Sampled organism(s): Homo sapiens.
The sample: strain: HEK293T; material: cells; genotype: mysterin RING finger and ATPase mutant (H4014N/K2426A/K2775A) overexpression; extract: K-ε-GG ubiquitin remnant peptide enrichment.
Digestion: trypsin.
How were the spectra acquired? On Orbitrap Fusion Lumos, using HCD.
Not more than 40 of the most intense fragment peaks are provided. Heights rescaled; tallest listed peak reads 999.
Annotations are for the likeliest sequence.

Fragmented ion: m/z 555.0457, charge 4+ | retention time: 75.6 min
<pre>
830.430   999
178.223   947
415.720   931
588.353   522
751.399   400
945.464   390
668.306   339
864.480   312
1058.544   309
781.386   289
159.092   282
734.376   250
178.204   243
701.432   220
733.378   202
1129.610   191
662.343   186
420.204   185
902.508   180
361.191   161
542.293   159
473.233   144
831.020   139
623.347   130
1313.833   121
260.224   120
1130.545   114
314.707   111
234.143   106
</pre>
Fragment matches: y3 +MNR (420.204), y4 +K[+114.0429] (662.343), y5 +A (733.378), y6 +P (830.430), y6^2+ (415.720), y7 +D (945.464), y7^2+ (473.233), y8 +L (1058.544), b6 (588.353), b7 +I (701.432), b9 +SN (902.508), internal GFVG (361.191), imm(W) (159.092)
Potential peptides:
1) KVGFVGISNWALDPAK[+114.0429]MNR (99%)
Elemental formula: C99H157N29O27S | Monoisotopic mass: 2216.1524 Da | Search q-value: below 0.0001 | Protein: E3 ubiquitin-protein ligase RNF213 (RNF213, Q63HN8)